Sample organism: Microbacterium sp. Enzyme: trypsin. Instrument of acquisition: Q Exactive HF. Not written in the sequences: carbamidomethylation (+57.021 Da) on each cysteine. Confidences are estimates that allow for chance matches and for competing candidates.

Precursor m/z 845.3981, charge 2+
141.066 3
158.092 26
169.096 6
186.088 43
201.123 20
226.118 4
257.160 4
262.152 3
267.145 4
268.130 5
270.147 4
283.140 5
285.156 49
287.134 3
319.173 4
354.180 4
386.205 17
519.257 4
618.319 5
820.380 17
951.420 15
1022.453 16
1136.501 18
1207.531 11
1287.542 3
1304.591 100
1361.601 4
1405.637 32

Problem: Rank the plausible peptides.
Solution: NAVTPANAMSDVAESGR
P(correct): 99%
Not ruled out: nothing close

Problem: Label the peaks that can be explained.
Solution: 158.092 [a2] | 169.096 [int. PA] | 186.088 [b2] | 201.123 [int. VT] | 257.160 [a3] | 267.145 [b3-H2O] | 268.130 [b3-NH3] | 270.147 [int. TPA] | 283.140 [int. PAN] | 285.156 [b3] | 319.173 [y3] | 386.205 [b4] | 519.257 [y5] | 618.319 [y6] | 820.380 [y8] | 951.420 [y9] | 1022.453 [y10] | 1136.501 [y11] | 1207.531 [y12] | 1304.591 [y13] | 1405.637 [y14]

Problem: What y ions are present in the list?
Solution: y3, y5, y6, y8, y9, y10, y11, y12, y13 and y14.

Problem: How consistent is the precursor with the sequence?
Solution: The m/z should be 845.3967 in theory, so the error is +1.7 ppm.